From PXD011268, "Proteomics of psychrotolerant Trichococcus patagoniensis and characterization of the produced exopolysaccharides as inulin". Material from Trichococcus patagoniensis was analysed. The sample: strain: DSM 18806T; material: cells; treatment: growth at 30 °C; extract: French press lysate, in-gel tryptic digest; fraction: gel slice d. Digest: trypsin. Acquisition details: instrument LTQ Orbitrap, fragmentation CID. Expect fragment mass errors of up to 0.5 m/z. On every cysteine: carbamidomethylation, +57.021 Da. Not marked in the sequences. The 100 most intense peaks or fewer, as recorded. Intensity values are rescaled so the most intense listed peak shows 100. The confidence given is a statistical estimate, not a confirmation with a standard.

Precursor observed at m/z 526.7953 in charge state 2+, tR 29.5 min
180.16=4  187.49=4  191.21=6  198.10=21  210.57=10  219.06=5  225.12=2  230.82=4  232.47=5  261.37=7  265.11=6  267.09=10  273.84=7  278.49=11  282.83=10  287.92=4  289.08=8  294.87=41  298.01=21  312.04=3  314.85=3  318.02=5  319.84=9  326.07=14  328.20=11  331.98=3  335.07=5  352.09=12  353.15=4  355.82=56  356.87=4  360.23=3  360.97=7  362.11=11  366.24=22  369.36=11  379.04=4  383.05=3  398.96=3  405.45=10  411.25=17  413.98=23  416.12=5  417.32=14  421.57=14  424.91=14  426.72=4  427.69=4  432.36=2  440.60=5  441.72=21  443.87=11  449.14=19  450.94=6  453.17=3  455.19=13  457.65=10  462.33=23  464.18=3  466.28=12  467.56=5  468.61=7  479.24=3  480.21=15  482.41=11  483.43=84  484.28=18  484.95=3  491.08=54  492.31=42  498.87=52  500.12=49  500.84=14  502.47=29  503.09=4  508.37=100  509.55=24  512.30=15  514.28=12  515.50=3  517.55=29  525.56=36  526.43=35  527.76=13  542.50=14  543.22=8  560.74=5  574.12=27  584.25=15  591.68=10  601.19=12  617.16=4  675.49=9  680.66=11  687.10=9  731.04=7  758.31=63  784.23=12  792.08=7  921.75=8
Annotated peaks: 362.11 -> y4 | 687.10 -> y7 +IIV | 758.31 -> y8 +A | 294.87 -> b2 +MY | 479.24 -> b4 +AI | 267.09 -> a2 | 574.12 -> y6 or b5-H2O | 517.55 -> p-H2O++
Top hit: MYAIIVTGGK - good
Formula: C48H81N11O13S
Monoisotopic mass: 1051.5736 Da
Error: +2.3 ppm
Bonds covered: 4 of 9
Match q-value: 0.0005